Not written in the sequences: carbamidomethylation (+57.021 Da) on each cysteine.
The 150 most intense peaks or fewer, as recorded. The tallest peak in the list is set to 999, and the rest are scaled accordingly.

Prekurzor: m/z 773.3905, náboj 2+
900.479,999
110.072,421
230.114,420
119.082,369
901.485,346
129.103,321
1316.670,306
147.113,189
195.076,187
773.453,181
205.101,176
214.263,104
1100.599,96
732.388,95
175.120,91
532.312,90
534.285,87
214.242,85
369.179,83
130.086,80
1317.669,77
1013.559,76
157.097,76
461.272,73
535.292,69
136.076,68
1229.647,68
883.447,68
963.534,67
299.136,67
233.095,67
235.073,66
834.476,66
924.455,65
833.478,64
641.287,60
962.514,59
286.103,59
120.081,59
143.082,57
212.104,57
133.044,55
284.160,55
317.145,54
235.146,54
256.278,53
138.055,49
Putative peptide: TQSESLPAAEANSLK
Certainty: 0.99
Alternative assignments: none
Mods: none
Molecular formula: C64H108N18O26
Mass error: -1.1 ppm
Matched intensity: 56%
Bond coverage: 9 of 14
Taxon: Dreissena polymorpha
Observed mass: 1544.766 Da
Order taken from the database: T1-Q2, P7-A8, A9-E10, N12-L14
Peak assignments:
- 900.479: y(9)
- 230.114: b(2)
- 901.485: y(9) isotope
- 129.103: y(1)-H2O
- 1316.670: y(13)
- 147.113: y(1)
- 1100.599: y(11)
- 732.388: y(7)
- 532.312: y(5)
- 369.179: int PAAE
- 130.086: y(1)-NH3
- 1317.669: y(13) isotope
- 1013.559: y(10)
- 461.272: y(4)
- 1229.647: y(12)
- 883.447: y(9)-NH3
- 299.136: b(3)-H2O
- 143.082: int AA
- 212.104: b(2)-H2O
- 317.145: b(3)

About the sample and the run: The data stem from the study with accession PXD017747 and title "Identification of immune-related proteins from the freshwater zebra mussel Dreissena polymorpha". Organism: Dreissena polymorpha. The peptides come from proteins digested with trypsin. These spectra were measured on Q Exactive HF.